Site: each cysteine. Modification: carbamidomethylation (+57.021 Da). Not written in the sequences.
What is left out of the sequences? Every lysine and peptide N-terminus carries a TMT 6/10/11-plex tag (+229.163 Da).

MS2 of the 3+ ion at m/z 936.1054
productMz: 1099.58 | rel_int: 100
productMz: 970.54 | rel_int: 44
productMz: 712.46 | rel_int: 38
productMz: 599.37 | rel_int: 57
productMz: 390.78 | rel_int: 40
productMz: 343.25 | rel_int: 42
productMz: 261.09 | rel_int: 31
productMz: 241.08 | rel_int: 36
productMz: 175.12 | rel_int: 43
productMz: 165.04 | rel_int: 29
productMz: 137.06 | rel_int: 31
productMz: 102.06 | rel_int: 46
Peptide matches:
1) IQQLEEELEEEQGNMEMLNDR (strong)
Mods: only the fixed ones
Formula: C112[13C]4H189N30[15N]O45S2
Error: -2.0 ppm
Explained intensity: 75%
From protein: Myosin-11a isoform X1 (myh11a, A0A8M9QFE6)
Protein's organism: Danio rerio
Measured neutral mass: 2805.294 Da
Residues the ladder does not order: L8-D20
Ions assigned:
productMz: 1099.58 | rel_int: 100 | label: b7
productMz: 970.54 | rel_int: 44 | label: b6
productMz: 712.46 | rel_int: 38 | label: b4
productMz: 599.37 | rel_int: 57 | label: b3
productMz: 390.78 | rel_int: 40 | label: ?
productMz: 343.25 | rel_int: 42 | label: b1
productMz: 261.09 | rel_int: 31 | label: internal ME
productMz: 241.08 | rel_int: 36 | label: ?
productMz: 175.12 | rel_int: 43 | label: y1
productMz: 165.04 | rel_int: 29 | label: ?
productMz: 137.06 | rel_int: 31 | label: ?
productMz: 102.06 | rel_int: 46 | label: immonium E

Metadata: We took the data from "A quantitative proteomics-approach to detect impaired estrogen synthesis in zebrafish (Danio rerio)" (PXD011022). Sample species: Danio rerio. The sample: material: liver; time: 21 days exposure. The digest was prepared with trypsin. The mass spectrometer was Q Exactive.